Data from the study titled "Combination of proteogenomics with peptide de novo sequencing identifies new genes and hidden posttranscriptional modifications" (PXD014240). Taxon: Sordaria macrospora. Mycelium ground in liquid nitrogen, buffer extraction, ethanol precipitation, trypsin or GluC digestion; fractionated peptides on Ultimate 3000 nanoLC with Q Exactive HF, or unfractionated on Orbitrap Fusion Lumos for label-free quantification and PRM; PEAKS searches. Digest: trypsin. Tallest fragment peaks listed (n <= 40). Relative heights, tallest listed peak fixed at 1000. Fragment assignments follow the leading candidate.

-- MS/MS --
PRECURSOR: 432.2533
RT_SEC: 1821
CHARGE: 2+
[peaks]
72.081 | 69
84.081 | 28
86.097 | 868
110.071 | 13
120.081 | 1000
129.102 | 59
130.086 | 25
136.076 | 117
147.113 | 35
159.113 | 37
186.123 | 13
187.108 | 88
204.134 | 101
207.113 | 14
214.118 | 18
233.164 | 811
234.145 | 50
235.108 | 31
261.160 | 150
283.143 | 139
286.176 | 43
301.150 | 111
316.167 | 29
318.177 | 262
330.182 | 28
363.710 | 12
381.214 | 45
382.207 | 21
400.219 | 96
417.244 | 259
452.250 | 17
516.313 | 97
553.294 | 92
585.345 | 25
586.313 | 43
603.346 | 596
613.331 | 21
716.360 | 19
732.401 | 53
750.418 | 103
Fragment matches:
147.113 y1
204.134 y2
318.177 y3
417.244 y4
516.313 y5
603.346 y6
750.418 y7
261.160 b2
129.102 y1-H2O
130.086 y1-NH3
186.123 y2-H2O
187.108 y2-NH3
301.150 y3-NH3
400.219 y4-NH3
586.313 y6-NH3
732.401 y7-H2O
330.182 b3-H2O
233.164 a2
207.113 int(FS-CO)
214.118 int(VN)
235.108 int(FS)
286.176 int(SVV)
72.081 V immonium
84.081 K-NH3 immonium
86.097 L/I immonium
120.081 F immonium
Candidates, best first:
1) LFSVVNGK | firm, 99%
Bonds covered: 7 of 7; Source protein: Phosphomevalonate kinase (SMACR_03756, A0A8S8ZFP9); Protein positions: 257-264; Taxon: Sordaria macrospora; Observed mass: 862.492 Da
Likely also present: FYTAFSK (2+, m/z 432.22): y2 234.145, y3 381.214, y4 452.250, y5 553.294, y6 716.360